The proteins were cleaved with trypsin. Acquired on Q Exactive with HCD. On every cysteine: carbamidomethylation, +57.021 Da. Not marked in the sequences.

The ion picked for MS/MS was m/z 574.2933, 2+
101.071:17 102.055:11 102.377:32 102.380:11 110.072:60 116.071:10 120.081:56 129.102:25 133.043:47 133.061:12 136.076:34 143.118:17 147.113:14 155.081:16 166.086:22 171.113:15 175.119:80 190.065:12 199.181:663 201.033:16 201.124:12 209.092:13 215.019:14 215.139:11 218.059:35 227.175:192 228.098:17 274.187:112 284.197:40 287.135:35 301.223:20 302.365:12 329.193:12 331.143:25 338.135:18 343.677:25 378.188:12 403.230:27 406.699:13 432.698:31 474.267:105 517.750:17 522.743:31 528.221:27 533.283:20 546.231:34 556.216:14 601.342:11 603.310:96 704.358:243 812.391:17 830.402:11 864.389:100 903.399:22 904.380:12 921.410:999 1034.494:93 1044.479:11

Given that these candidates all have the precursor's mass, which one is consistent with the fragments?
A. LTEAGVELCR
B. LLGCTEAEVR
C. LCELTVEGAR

LLGCTEAEVR (B).

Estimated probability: 0.99
Peak annotations:
  921.410 y8
  199.181 a2
  704.358 y6
  227.175 b2
  274.187 y2
  474.267 y4
  864.389 y7
  603.310 y5
  1034.494 y9
  175.119 y1
  133.043 imm(C(cam))
  284.197 b3
  218.059 int. GC
  432.698 y7(2+)
  403.230 y3
  343.677 y6-H2O(2+)
  331.143 int. LGC
  903.399 y8-H2O
  517.750 y9(2+)
  143.118 int. LG-CO
  171.113 int. LG
  190.065 int. GC-CO
  904.380 y8-NH3
  102.055 imm(E)